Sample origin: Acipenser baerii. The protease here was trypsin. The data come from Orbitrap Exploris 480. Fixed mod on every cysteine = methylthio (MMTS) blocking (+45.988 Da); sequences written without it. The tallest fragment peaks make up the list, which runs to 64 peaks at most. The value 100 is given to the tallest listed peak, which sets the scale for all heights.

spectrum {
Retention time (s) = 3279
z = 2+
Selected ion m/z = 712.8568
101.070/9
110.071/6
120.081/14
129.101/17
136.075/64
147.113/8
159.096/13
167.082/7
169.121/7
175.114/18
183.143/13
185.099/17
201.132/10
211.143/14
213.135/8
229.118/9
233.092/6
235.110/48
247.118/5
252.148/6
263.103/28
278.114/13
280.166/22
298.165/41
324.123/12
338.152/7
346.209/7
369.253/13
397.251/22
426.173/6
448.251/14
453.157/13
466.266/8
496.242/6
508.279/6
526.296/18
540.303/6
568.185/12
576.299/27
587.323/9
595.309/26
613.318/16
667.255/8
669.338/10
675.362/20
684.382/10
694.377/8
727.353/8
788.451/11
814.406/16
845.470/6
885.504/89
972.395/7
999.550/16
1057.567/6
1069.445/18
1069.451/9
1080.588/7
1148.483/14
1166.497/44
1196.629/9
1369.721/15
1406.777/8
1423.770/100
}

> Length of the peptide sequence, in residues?
It has 12 residues.

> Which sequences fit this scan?
DFYNPLVTEAQK (almost certain)

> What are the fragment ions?
101.070 = immonium Q | 120.081 = immonium F | 129.101 = y1-H2O | 136.075 = immonium Y | 147.113 = y1 | 235.110 = a2 | 263.103 = b2 | 346.209 = y3 | 540.303 = internal PLVTE | 576.299 = y5 | 675.362 = y6 | 788.451 = y7 | 885.504 = y8 | 999.550 = y9